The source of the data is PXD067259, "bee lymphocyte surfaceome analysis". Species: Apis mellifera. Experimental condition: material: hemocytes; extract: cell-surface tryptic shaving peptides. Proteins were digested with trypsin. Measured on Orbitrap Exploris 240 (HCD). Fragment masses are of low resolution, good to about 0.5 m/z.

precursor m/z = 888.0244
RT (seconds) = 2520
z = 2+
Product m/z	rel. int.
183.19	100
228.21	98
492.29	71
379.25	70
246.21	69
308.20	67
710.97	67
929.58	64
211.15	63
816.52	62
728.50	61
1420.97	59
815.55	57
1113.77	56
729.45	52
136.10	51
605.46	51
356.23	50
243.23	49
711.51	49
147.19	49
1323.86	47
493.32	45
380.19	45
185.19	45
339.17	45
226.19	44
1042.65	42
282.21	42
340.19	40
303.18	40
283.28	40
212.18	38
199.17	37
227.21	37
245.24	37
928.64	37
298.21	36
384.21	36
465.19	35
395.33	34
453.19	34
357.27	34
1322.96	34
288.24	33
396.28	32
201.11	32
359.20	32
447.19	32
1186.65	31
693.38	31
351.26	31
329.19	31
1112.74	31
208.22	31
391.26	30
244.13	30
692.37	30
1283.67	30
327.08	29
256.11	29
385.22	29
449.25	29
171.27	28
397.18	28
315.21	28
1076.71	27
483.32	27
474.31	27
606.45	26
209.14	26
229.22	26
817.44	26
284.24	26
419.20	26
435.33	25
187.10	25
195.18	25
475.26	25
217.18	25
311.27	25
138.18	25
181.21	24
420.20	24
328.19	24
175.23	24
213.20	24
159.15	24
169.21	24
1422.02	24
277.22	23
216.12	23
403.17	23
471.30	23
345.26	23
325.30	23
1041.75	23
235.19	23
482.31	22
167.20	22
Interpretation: INQPPIAIISPASQVVK [0.99]
Share of listed intensity explained: 18%; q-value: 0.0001; Taxon: Apis mellifera; Observed mass: 1774.034 Da
Fragment assignments:
  147.19 y1
  246.21 y2
  345.26 y3
  728.50 y7
  815.55 y8
  928.64 y9
  1041.75 y10
  1112.74 y11
  1322.96 y13
  228.21 b2
  356.23 b3
  453.19 b4
  211.15 b2-NH3
  435.33 b4-H2O